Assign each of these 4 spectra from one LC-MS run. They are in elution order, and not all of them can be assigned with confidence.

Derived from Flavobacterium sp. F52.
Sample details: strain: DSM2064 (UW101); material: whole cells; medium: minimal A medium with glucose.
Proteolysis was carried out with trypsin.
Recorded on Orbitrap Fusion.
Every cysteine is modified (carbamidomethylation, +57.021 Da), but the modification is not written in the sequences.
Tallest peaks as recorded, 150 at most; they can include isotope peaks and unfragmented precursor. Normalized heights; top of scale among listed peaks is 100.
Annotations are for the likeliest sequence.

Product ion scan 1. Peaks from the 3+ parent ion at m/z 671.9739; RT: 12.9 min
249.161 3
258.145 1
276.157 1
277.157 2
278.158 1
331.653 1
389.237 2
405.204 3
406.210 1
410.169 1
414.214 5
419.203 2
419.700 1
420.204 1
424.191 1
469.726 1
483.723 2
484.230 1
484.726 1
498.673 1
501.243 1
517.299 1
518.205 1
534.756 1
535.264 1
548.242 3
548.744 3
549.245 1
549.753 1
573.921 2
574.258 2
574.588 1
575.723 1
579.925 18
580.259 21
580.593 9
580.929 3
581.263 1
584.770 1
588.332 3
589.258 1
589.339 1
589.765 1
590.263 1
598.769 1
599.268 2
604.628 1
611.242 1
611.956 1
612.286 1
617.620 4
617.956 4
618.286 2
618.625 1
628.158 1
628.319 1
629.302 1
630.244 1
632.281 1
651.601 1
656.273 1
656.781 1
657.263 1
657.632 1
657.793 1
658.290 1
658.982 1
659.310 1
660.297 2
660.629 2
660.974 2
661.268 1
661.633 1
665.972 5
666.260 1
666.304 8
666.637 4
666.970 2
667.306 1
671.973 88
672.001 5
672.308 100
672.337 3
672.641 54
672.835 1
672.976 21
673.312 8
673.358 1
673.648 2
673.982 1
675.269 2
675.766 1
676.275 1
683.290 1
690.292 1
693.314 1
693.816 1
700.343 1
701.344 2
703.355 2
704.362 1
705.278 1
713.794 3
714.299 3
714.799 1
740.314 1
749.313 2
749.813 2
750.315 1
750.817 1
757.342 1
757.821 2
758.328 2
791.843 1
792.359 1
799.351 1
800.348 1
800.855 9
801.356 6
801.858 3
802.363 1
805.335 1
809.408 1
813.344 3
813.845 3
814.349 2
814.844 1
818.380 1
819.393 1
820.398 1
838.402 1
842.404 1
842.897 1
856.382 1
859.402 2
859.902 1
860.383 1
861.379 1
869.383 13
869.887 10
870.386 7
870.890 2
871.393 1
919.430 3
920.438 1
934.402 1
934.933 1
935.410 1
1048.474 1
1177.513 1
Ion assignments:
276.16: y2
389.24: y3
517.30: y4
588.33: y5
703.36: y6
818.38: y7
919.43: y8
1048.47: y9
1177.51: y10
589.26: y10++
657.79: y11++
693.31: y12++
757.34: y13++
800.86: y14++
869.38: y15++
579.93: y15+++
617.62: y16+++
277.16: b2
414.21: b3
501.24: b4
629.30: b5
700.34: b6
419.20: b7++
483.72: b8++
548.24: b9++
598.77: b10++
656.27: b11++
713.79: b12++
749.31: b13++
813.34: b14++
934.40: b16++
258.15: y2-H2O
580.26: y10-H2O++
791.84: y14-H2O++
860.38: y15-H2O++
819.39: b7-H2O
590.26: b10-NH3++
705.28: b12-NH3++
740.31: b13-H2O++
249.16: a2
665.97: precursor-H2O+++
666.30: precursor-NH3+++
671.97: precursor+++
424.19: int. HSQA
278.16: b2 isotope
419.70: b7++ isotope
420.20: b7++ 2nd isotope
548.74: b9++ isotope
549.25: b9++ 2nd isotope
589.34: y5 isotope
589.77: y10++ isotope
617.96: y16+++ isotope
618.29: y16+++ 2nd isotope
618.63: y16+++ 3rd isotope
656.78: b11++ isotope
658.29: y11++ isotope
666.64: precursor-NH3+++ isotope
666.97: precursor-NH3+++ 2nd isotope
667.31: precursor-NH3+++ 3rd isotope
672.31: precursor+++ isotope
672.64: precursor+++ 2nd isotope
672.98: precursor+++ 3rd isotope
693.82: y12++ isotope
704.36: y6 isotope
714.30: b12++ isotope
714.80: b12++ 2nd isotope
749.81: b13++ isotope
750.32: b13++ 2nd isotope
750.82: b13++ 3rd isotope
801.36: y14++ isotope
801.86: y14++ 2nd isotope
802.36: y14++ 3rd isotope
813.85: b14++ isotope
814.35: b14++ 2nd isotope
814.84: b14++ 3rd isotope
820.40: b7-H2O isotope
869.89: y15++ isotope
870.39: y15++ 2nd isotope
870.89: y15++ 3rd isotope
920.44: y8 isotope
Shortlist:
* YLHSQAHEETDDAQIEK | very high, 99%
Chemical formula: C85H128N24O33
Bonds covered: 16 of 16

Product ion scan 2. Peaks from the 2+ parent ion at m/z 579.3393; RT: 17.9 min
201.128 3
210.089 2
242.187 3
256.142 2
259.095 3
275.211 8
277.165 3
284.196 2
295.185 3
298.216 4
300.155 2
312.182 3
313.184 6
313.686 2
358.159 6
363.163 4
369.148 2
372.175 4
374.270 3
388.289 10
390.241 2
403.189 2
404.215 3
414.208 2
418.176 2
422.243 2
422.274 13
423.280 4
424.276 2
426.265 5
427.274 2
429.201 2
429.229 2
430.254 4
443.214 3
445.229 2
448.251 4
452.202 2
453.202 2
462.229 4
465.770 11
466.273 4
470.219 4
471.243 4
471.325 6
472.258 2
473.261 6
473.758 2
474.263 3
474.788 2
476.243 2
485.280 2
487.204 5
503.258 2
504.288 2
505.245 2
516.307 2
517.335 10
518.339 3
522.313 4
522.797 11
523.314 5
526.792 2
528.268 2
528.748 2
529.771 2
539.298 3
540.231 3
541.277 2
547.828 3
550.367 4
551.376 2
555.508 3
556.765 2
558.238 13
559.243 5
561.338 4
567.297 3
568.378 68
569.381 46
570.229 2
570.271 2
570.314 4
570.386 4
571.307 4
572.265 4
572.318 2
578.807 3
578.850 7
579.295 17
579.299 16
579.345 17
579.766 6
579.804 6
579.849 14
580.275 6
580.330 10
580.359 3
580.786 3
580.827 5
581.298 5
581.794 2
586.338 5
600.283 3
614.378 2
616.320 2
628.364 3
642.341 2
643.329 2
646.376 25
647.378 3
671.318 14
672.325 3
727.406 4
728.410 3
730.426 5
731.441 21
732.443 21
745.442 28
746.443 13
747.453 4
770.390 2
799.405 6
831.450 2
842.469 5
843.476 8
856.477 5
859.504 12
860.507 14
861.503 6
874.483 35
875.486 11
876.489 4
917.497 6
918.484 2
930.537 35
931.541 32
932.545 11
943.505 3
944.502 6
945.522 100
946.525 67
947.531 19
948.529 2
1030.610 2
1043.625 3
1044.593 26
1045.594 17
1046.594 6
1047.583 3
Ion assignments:
275.21: y2
388.29: y3
517.34: y4
646.38: y5
745.44: y6
874.48: y7
945.52: y8
473.26: y8++
1044.59: y9
522.80: y9++
284.20: b3
770.39: b7
628.36: y5-H2O
856.48: y7-H2O
429.23: y7-NH3++
300.16: int. VAE
358.16: int. EVE
372.18: int. EEI
471.24: int. VEEI
487.20: int. EVEE
473.76: y8++ isotope
518.34: y4 isotope
647.38: y5 isotope
746.44: y6 isotope
747.45: y6 2nd isotope
875.49: y7 isotope
876.49: y7 2nd isotope
946.53: y8 isotope
947.53: y8 2nd isotope
948.53: y8 3rd isotope
1045.59: y9 isotope
1046.59: y9 2nd isotope
Shortlist:
* IVAEVEEIKK | moderate, 70%
* IVAEVEELKK | very low, 30%
The sequence fits with Ile and with Leu.
Probably mixed in: ILAQYPPVKK (2+, m/z 578.86): y4 471.33, y5 568.38, y6 731.44, y7 859.50, y8 930.54, y9 1043.63

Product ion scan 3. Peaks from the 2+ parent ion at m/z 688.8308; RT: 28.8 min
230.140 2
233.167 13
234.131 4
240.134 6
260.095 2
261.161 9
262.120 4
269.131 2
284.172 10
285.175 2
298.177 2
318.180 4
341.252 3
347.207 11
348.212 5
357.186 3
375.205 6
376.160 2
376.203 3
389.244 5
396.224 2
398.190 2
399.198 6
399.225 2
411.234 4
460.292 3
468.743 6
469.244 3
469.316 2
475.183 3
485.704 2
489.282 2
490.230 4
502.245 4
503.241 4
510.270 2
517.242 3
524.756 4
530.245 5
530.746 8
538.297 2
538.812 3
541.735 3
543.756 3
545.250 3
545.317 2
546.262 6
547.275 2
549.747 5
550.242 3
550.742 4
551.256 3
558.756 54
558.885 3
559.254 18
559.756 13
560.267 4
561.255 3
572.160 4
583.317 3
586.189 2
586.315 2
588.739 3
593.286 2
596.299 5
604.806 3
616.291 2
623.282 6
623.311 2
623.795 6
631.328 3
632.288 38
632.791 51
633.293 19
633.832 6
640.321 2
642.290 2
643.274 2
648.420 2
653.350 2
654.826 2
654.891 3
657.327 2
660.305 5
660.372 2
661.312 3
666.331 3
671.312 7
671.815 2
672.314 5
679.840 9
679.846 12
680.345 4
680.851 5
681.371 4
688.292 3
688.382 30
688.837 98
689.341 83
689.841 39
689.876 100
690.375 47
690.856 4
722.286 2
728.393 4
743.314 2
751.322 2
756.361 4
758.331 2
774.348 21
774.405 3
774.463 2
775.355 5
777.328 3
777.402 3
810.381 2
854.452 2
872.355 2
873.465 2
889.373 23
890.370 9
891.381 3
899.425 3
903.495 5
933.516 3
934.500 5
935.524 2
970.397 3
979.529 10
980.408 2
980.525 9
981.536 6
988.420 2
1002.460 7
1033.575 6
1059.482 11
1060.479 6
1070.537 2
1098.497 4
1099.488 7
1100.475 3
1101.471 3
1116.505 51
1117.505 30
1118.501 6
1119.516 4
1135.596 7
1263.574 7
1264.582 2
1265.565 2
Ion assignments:
284.17: y2
399.20: y3
546.26: y4
660.31: y5
774.35: y6
889.37: y7
1002.46: y8
1059.48: y9
530.25: y9++
1116.51: y10
558.76: y10++
1263.57: y11
632.29: y11++
261.16: b2
318.18: b3
375.21: b4
642.29: y5-H2O
643.27: y5-NH3
872.36: y7-NH3
1098.50: y10-H2O
1099.49: y10-NH3
549.75: y10-H2O++
623.28: y11-H2O++
357.19: b4-H2O
233.17: a2
347.21: a4
262.12: int. NF
376.16: int. NNF
285.18: y2 isotope
348.21: a4 isotope
559.25: y10++ isotope
559.76: y10++ 2nd isotope
632.79: y11++ isotope
633.29: y11++ 2nd isotope
661.31: y5 isotope
775.36: y6 isotope
890.37: y7 isotope
891.38: y7 2nd isotope
1060.48: y9 isotope
1117.51: y10 isotope
1118.50: y10 2nd isotope
1264.58: y11 isotope
Shortlist:
* LFGGLDNNFDHK | very high, 99%
Chemical formula: C62H89N17O19
Bonds covered: 10 of 11

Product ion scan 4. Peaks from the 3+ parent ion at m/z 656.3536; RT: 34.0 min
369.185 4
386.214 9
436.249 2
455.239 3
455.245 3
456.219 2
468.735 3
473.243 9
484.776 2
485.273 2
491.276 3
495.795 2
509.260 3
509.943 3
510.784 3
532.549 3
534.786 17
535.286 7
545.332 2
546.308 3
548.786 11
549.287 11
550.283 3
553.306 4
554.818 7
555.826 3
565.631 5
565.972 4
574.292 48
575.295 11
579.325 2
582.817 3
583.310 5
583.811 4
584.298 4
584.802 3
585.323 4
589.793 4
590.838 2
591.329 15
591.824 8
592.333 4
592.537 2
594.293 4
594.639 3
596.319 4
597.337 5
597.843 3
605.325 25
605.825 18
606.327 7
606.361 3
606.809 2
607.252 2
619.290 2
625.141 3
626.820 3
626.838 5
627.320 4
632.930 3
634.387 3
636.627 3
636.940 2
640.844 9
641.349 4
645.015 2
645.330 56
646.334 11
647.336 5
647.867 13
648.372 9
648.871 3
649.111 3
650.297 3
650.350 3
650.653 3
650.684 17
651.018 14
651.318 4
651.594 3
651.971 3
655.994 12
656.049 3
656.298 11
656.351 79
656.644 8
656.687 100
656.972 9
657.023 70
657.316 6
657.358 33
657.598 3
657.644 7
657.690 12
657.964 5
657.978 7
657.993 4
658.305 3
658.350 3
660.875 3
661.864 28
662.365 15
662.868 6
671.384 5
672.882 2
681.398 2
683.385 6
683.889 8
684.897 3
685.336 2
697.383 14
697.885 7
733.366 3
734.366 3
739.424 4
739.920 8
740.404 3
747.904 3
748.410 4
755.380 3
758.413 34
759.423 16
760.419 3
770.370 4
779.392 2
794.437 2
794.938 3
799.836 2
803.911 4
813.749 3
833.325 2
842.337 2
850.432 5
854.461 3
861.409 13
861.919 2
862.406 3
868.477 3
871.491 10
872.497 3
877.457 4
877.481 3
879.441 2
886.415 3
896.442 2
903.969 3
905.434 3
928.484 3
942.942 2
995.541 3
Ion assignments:
386.21: y4
473.24: y5
574.29: y6
645.33: y7
758.41: y8
871.49: y9
436.25: y9++
739.42: y14++
755.38: b6
548.79: b9++
605.33: b10++
661.86: b11++
697.38: b12++
747.90: b13++
868.48: b16++
369.19: y4-NH3
455.24: y5-H2O
456.22: y5-NH3
627.32: y7-H2O
740.40: y8-H2O
854.46: y9-NH3
794.44: y15-H2O++
794.94: y15-NH3++
596.32: b10-H2O++
650.35: precursor-H2O+++
650.68: precursor-NH3+++
656.35: precursor+++
549.29: b9++ isotope
575.30: y6 isotope
605.83: b10++ isotope
606.33: b10++ 2nd isotope
646.33: y7 isotope
647.34: y7 2nd isotope
651.02: precursor-NH3+++ isotope
656.69: precursor+++ isotope
657.02: precursor+++ 2nd isotope
657.36: precursor+++ 3rd isotope
662.37: b11++ isotope
662.87: b11++ 2nd isotope
697.89: b12++ isotope
748.41: b13++ isotope
759.42: y8 isotope
872.50: y9 isotope
Shortlist:
* DVFQHKPMLLLATSPGGR | very high, 99%
Chemical formula: C88H143N25O24S
Bonds covered: 9 of 17